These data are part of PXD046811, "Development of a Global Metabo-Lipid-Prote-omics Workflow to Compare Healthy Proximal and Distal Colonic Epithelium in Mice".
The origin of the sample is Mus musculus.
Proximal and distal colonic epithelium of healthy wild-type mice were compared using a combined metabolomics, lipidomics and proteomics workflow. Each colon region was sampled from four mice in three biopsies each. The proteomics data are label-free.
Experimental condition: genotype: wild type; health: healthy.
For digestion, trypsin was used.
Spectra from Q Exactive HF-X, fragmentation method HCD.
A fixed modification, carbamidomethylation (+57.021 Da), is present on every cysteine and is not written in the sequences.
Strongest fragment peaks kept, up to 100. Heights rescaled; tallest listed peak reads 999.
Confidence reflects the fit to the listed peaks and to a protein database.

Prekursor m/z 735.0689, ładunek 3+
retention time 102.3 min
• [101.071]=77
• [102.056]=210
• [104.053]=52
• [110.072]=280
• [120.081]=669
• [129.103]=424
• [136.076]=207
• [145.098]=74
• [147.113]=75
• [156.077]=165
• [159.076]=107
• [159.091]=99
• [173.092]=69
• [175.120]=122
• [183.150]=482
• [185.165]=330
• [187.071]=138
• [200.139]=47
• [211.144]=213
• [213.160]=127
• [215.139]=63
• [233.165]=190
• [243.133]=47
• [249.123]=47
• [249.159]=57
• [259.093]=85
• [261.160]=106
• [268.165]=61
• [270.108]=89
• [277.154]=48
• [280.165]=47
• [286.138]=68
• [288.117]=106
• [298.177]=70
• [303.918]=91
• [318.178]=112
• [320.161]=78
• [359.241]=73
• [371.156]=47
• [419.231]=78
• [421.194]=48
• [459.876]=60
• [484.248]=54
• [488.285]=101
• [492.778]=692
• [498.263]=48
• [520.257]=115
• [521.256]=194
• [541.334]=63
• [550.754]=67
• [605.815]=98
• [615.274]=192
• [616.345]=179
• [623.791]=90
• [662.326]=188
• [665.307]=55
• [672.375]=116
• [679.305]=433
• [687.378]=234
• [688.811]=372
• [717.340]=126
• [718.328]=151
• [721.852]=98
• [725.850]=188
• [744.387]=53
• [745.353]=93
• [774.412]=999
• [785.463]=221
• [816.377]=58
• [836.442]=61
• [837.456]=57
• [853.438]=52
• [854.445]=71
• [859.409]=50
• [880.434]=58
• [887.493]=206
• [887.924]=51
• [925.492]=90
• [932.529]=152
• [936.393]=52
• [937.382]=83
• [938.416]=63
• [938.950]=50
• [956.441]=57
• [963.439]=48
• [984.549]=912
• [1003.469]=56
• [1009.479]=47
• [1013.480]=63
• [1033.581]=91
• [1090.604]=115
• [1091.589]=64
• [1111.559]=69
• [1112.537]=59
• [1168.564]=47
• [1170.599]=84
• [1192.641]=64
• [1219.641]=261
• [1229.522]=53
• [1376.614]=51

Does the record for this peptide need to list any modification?
Nope.

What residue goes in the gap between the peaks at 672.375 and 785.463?
The difference is 113.088, which corresponds to leucine or isoleucine (L/I), residue mass 113.084.

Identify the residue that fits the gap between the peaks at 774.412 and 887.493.
The match is leucine or isoleucine (L/I): gap 113.081, residue mass 113.084.

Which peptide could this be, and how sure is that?
* KVALEMLFTGEPISAQEALR (99%)

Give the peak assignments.
175.12: y(1), 359.24: y(3), 488.29: y(4), 616.35: y(5), 687.38: y(6), 774.41: y(7), 887.49: y(8), 984.55: y(9), 492.78: y(9)++, 1170.60: y(11), 541.33: b(5), 672.38: b(6), 785.46: b(7), 932.53: b(8), 1033.58: b(9), 1090.60: b(10), 1219.64: b(11), 887.92: y(16)-NH3++, 211.14: b(2)-NH3, 270.11: int(TGE-H2O), 280.17: int(PIS-H2O), 288.12: int(TGE), 298.18: int(PIS), 419.23: int(LFTG), 101.07: imm(Q), 102.06: imm(E), 104.05: imm(M), 120.08: imm(F)

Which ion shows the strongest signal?
That's y(7) at m/z 774.412, in other words the last 7 residues (SAQEALR), charge 1+.

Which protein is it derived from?
Enoyl-CoA hydratase domain-containing protein 3, mitochondrial (Echdc3, Q9D7J9), residues 197 to 216.